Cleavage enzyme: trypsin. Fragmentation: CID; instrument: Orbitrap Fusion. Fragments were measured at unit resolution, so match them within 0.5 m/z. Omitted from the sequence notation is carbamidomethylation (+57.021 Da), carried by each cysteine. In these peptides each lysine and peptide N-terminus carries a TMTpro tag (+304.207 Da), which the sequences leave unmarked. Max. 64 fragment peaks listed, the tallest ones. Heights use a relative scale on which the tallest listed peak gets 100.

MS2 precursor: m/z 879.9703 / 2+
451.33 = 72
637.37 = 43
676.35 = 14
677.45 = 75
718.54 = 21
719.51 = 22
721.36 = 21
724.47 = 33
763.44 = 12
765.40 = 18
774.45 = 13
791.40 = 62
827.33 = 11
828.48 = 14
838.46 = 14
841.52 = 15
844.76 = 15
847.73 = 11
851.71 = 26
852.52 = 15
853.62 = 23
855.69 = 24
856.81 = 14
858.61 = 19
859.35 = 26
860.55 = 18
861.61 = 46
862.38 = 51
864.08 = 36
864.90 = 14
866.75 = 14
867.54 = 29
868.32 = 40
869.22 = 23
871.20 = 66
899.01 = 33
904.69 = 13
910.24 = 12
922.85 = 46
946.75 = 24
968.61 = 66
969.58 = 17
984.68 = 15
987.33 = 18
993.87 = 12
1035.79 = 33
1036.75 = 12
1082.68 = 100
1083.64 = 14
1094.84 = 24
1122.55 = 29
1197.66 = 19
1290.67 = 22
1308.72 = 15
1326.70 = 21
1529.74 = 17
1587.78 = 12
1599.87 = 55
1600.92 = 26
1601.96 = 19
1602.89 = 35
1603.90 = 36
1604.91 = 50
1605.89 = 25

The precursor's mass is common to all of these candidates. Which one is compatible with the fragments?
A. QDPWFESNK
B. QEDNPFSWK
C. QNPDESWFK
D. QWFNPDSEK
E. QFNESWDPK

B, which is QEDNPFSWK.

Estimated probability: 99%
What each peak is: y1 = 451.33, y2 = 637.37, b3 = 677.45, y3 = 724.47, a4 = 763.44, b4-NH3 = 774.45, b4 = 791.40, precursor-H2O^2 = 871.20, y5 = 968.61, y5+i = 969.58, y6 = 1082.68, y6+i = 1083.64, b7 = 1122.55, y7 = 1197.66, b8-H2O = 1290.67, b8 or y8-H2O = 1308.72, y8 = 1326.70